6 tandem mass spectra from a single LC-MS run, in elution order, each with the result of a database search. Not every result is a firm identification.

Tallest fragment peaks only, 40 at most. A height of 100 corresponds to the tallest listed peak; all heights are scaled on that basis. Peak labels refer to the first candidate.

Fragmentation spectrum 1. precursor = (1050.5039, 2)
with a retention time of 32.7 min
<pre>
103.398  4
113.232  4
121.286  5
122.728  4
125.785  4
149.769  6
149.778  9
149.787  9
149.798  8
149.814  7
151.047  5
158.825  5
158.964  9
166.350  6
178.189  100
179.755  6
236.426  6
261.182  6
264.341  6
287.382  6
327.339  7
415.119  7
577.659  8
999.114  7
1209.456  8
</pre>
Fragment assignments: no ion series assigned
Assignment: no reliable match
Precursor neutral mass: 2098.993 Da

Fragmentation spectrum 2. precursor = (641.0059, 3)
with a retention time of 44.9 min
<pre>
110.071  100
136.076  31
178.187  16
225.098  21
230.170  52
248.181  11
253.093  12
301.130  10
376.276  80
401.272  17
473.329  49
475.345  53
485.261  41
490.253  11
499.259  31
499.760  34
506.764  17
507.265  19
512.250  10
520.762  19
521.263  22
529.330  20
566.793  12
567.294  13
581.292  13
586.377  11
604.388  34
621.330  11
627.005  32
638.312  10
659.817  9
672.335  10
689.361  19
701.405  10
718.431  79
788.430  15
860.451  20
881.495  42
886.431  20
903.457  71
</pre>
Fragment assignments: no ion series assigned
Assignment: no reliable match
Precursor neutral mass: 1919.996 Da

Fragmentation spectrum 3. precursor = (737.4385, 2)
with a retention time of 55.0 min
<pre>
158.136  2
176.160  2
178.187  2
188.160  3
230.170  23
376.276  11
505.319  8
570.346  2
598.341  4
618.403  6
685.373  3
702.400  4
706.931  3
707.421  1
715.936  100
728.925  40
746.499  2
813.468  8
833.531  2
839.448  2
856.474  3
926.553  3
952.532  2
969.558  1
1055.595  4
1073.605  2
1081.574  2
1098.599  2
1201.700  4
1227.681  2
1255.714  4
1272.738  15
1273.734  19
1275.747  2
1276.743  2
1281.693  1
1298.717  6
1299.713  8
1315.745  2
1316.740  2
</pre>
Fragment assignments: no ion series assigned
Assignment: no peptide assigned
Precursor neutral mass: 1472.862 Da

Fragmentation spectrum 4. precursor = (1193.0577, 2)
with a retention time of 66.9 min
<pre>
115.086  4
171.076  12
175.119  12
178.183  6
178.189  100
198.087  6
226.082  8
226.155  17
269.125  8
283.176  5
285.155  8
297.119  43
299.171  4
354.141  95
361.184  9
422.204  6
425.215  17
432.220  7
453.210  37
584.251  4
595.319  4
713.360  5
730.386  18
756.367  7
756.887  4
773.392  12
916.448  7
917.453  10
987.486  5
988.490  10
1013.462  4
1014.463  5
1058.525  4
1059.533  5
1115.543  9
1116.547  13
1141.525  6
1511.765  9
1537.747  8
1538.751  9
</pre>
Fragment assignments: no ion series assigned
Assignment: unknown
Precursor neutral mass: 2384.101 Da

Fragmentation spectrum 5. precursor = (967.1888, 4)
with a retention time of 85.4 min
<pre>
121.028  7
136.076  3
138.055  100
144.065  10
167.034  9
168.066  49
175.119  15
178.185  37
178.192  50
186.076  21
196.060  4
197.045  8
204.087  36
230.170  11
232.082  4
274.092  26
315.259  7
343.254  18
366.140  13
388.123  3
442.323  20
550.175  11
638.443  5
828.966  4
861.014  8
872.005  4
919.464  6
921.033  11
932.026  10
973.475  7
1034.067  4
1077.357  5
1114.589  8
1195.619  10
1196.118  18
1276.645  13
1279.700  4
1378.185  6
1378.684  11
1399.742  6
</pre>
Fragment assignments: no ion series assigned
Assignment: no confident match
Precursor neutral mass: 3864.726 Da

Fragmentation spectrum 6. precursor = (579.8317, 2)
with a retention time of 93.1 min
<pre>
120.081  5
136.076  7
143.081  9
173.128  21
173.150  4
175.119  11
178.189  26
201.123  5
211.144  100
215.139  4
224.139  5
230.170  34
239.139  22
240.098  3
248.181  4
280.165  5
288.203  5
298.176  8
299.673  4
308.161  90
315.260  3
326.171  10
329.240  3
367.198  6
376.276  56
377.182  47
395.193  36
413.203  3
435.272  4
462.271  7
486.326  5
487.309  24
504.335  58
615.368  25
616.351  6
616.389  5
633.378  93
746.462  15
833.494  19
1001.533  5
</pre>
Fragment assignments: no ion series assigned
Assignment: no peptide assigned
Precursor neutral mass: 1157.649 Da

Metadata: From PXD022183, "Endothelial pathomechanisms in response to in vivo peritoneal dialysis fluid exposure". Sample from Homo sapiens. Micro-dissected arteriolar rings lysed in urea/thiourea/CHAPS buffer, FASP tryptic digestion, TMT 10-plex labelling, pooled, high-pH reverse-phase offline fractionation, low-pH nano-LC-MS/MS with data-dependent top-15 HCD on Orbitrap. Cleavage enzyme: trypsin. Note that the data were acquired on Q Exactive with HCD fragmentation.